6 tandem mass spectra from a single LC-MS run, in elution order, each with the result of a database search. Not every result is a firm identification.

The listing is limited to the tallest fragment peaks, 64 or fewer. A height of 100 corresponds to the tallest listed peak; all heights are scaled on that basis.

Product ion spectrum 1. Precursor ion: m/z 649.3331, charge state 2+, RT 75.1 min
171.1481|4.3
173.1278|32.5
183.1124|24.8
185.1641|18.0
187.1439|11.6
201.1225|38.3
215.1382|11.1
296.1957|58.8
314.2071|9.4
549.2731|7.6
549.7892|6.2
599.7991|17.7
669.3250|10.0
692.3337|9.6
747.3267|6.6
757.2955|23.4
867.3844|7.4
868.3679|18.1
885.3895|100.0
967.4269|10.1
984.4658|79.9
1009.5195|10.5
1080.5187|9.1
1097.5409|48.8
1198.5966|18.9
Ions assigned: 669.3250 y6, 885.3895 y8 +SE, 984.4658 y9 +V, 1097.5409 y10 +L, 549.2731 y10²⁺, 1198.5966 y11 +T, 599.7991 y11²⁺, 201.1225 b2 +VT, 314.2071 b3 +L, 867.3844 y8-H2O, 868.3679 y8-NH3, 967.4269 y9-NH3, 1080.5187 y10-NH3, 183.1124 b2-H2O, 296.1957 b3-H2O, 173.1278 a2, 187.1439 int. TL-CO, 215.1382 int. TL
Proposed sequence: VTLVSESEGLNK and a sodium ion in place of a proton (+21.982 Da), position not fixed by the fragments, probability 40% or another sequence or form, probability 60%

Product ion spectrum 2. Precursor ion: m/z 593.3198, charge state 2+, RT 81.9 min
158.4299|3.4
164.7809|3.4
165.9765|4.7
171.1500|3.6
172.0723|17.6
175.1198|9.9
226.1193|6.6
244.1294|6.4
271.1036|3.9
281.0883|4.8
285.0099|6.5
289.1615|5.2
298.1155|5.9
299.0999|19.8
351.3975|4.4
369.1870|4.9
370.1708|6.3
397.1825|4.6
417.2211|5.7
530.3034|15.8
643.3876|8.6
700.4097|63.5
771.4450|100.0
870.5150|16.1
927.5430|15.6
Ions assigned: -
Proposed sequence: not identified

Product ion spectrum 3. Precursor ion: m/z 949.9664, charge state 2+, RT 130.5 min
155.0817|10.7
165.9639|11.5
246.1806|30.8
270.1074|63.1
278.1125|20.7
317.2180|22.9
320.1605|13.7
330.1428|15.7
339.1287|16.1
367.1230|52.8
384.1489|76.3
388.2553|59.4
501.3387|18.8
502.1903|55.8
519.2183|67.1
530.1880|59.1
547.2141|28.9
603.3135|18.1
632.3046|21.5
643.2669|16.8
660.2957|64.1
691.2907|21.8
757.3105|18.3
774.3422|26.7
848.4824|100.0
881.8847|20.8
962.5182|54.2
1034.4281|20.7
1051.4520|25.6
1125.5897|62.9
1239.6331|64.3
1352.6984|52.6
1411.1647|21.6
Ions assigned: 246.1806 y2 +VK, 317.2180 y3 +A, 388.2553 y4 +A, 501.3387 y5 +I, 848.4824 y8 +PSY, 962.5182 y9 +N, 1125.5897 y10 +Y, 1239.6331 y11 +N, 1352.6984 y12 +L, 155.0817 b2 +PG, 270.1074 b3 +D, 384.1489 b4 +N, 547.2141 b5 +Y, 660.2957 b6 +L, 774.3422 b7 +N, 1051.4520 b9 +YN, 367.1230 b4-NH3, 530.1880 b5-NH3, 643.2669 b6-NH3, 757.3105 b7-NH3, 1034.4281 b9-NH3, 519.2183 a5, 632.3046 a6, 278.1125 int. NY, 603.3135 int. PSYIAA
Proposed sequence: PGDNYLNYNPSYIAAVK, probability 99%
Monoisotopic mass: 1897.9210 Da; Order not shown by the fragments: P1-G2, P10-Y12, V16-K17

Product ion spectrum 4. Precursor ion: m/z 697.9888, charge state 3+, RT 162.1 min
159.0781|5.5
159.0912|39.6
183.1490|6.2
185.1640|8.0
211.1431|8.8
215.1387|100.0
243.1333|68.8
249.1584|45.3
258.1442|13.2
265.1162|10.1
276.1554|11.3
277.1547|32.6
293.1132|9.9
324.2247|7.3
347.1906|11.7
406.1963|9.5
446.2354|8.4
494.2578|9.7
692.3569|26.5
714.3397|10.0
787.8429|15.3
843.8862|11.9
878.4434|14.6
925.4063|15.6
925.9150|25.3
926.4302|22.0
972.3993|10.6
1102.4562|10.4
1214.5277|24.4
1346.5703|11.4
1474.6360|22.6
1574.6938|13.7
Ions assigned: 276.1554 y2 +EK, 347.1906 y3 +A, 494.2578 y4 +F, 692.3569 y6 +PT, 878.4434 y7 +W, 1474.6360 y13, 843.8862 y15²⁺ +IV, 925.4063 y16²⁺ +Y, 243.1333 b2 +IE, 406.1963 b3 +Y, 1214.5277 b11, 258.1442 y2-H2O, 215.1387 a2, 249.1584 int. YI-CO, 265.1162 int. EY-CO, 277.1547 int. YI, 293.1132 int. EY, 159.0912 immonium W, 925.9150 y16²⁺ isotope
Proposed sequence: IEYIVEDGASDWPTFAEK with a sodium ion in place of a proton (+21.982 Da) (unlocalised), probability 40% or another sequence or form, probability 60%

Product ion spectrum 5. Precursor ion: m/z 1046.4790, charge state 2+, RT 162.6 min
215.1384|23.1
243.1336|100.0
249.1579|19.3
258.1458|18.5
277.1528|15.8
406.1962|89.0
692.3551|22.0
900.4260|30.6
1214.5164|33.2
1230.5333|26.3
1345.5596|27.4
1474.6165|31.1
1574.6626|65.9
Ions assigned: 692.3551 y6, 1230.5333 y11, 1345.5596 y12 +D, 1474.6165 y13 +E, 243.1336 b2 +IE, 406.1962 b3 +Y, 1214.5164 b11, 258.1458 y2-H2O, 215.1384 a2, 249.1579 int. YI-CO, 277.1528 int. YI
Proposed sequence: IEYIVEDGASDWPTFAEK and a sodium ion in place of a proton (+21.982 Da), position not fixed by the fragments, probability 40% or another sequence or form, probability 60%

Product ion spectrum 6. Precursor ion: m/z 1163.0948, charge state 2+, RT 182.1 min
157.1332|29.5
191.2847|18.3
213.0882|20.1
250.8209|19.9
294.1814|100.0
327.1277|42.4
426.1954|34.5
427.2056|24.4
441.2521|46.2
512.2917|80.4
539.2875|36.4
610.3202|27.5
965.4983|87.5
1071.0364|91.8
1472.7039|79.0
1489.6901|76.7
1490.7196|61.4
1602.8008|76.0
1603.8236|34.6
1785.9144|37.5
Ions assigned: 294.1814 y2 +FK, 441.2521 y3 +F, 512.2917 y4 +A, 1489.6901 y13, 1602.8008 y14 +I, 1071.0364 y20²⁺, 610.3202 b7, 1472.7039 y13-NH3, 157.1332 a2, 213.0882 int. PD, 327.1277 int. PDGG, 426.1954 int. PDGGV
Proposed sequence: ALPDGGVIINTLNGDQNVAFFK, carrying a sodium ion in place of a proton (+21.982 Da) at an undetermined site, probability 40% or another sequence or form, probability 60%

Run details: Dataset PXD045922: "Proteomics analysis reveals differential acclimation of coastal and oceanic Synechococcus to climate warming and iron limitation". Cells filtered onto 0.2 µm filters, proteins extracted in HEPES buffer and digested with trypsin on magnetic beads; nano reverse-phase C18 LC with 220 min gradient on Q Exactive, data-dependent top-15 MS/MS; spectral counting. Experimental condition: organism: Synechococcus sp; material: cells; medium: Aquil synthetic seawater. The protein sample was treated with trypsin for digestion. Instrument = Q Exactive.